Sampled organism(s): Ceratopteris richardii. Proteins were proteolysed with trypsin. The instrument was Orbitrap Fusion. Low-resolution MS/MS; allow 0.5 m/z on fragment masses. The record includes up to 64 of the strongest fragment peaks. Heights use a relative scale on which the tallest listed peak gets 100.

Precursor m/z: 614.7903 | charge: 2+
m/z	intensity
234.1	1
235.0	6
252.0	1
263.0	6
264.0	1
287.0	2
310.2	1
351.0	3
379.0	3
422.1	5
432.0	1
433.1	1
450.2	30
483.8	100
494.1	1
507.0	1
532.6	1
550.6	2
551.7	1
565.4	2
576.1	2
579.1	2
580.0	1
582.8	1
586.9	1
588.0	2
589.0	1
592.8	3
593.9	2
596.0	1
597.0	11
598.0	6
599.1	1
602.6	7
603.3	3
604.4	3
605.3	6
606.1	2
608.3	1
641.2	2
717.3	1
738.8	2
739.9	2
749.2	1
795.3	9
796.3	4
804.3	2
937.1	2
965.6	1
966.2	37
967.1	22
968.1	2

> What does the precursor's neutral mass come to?
The expression (m/z − 1.00728) × 2 evaluates to 1227.566 Da.

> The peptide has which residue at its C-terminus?
It is lysine (K).

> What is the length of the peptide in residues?
It contains 10 residues.

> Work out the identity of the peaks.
{"966.2": "y(8)", "483.8": "y(8)(2+)", "263.0": "b(2)", "588.0": "b(5)", "422.1": "y(3)-NH3", "235.0": "a(2)", "589.0": "b(5) iso1", "967.1": "y(8) iso1"}

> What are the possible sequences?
{"VYPEVSDEYK": "95%"}

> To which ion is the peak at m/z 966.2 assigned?
It is y(8) at m/z 966.2: the last 8 residues (PEVSDEYK), charge 1+.

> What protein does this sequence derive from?
L-ascorbate peroxidase (KP509_32G016300, A0A8T2QRY4), residues 4 to 13.